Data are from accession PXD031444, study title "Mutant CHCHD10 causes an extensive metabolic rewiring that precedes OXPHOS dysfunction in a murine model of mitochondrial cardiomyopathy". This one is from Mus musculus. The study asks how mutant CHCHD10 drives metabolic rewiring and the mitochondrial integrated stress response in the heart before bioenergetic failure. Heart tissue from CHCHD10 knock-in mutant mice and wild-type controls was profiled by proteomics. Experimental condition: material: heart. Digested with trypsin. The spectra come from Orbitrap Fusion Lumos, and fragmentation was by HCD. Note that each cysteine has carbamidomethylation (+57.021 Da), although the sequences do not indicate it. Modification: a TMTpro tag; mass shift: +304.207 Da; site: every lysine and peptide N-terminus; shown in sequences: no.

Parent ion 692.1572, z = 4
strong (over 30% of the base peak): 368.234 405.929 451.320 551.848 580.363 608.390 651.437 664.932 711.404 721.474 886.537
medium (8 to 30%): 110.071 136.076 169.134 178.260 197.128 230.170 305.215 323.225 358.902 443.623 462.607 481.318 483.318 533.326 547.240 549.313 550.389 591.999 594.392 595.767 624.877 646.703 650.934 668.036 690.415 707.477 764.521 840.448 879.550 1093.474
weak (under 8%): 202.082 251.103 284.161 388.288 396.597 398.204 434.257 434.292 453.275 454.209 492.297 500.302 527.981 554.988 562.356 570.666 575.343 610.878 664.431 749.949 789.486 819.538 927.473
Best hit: LKDHLLIPVSNSEMEK
Match confidence: very high
Calculated mass: 2764.5979 Da
Share of listed intensity explained: 59%
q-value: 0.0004
Organism: Mus musculus
Measured neutral mass: 2764.600 Da
Residues the ladder does not order: L1-D3, P8-V9, S10-N11
Annotated peaks:
* 110.071 = immonium H
* 169.134 = PV-CO internal
* 197.128 = PV internal
* 202.082 = SN internal
* 284.161 = PVS internal
* 305.215 = whole tag
* 368.234 = b4+++
* 398.204 = PVSN internal
* 405.929 = b5+++
* 434.292 = y1-NH3
* 443.623 = b6+++
* 451.320 = y1
* 481.318 = b7+++
* 483.318 = b3++
* 551.848 = b4++
* 562.356 = y2-H2O
* 580.363 = y2
* 608.390 = b5++
* 664.932 = b6++
* 711.404 = y3
* 721.474 = b7++
* 819.538 = b9++
* 840.448 = y4
* 927.473 = y5